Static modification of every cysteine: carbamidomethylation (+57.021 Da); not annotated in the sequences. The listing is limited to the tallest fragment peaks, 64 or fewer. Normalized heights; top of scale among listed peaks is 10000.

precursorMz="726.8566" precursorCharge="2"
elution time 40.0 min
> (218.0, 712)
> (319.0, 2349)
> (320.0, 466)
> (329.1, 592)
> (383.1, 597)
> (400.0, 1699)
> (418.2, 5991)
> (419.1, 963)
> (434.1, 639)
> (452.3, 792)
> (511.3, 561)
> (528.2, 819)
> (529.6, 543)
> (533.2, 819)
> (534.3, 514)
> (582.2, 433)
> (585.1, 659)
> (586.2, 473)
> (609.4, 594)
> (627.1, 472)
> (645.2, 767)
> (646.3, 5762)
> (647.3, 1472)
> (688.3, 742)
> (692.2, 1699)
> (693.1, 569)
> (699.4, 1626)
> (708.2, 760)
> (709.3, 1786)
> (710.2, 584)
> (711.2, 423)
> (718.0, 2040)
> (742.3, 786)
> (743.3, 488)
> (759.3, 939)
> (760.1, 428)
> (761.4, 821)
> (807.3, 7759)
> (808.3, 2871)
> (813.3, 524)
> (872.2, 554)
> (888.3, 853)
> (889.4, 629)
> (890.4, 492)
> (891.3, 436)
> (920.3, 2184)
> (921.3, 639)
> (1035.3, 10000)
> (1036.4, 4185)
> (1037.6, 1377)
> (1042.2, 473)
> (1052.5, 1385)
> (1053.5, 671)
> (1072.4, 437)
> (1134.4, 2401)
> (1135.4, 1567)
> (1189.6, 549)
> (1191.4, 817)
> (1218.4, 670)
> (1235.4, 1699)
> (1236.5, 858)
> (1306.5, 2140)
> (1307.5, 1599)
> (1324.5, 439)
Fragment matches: 218.0 [y2]; 319.0 [y3]; 418.2 [y4]; 533.2 [y5]; 646.3 [y6]; 761.4 [y7]; 434.1 [b3]; 692.2 [b5]; 807.3 [b6]; 920.3 [b7]; 1035.3 [b8]; 1134.4 [b9]; 1235.4 [b10]; 1306.5 [b11]; 1218.4 [b10-NH3]; 718.0 [parent-H2O^2+]; 419.1 [y4 13C]; 647.3 [y6 13C]; 693.1 [b5 13C]; 808.3 [b6 13C]; 921.3 [b7 13C]; 1036.4 [b8 13C]; 1135.4 [b9 13C]; 1236.5 [b10 13C]; 1307.5 [b11 13C]
Candidates:
#1 YNREEDIDVTAK - 0.99
Mods: none
Chemical formula: C61H97N17O24
Backbone bonds with an ion: 8 of 11
Stretches of unproven order: Y1-R3

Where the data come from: Derived from Escherichia coli. Recorded for this sample: material: cells. The protein sample was treated with trypsin for digestion. MS instrument: LTQ Orbitrap Elite | fragmentation: CID. Fragments were measured at unit resolution, so match them within 0.5 m/z.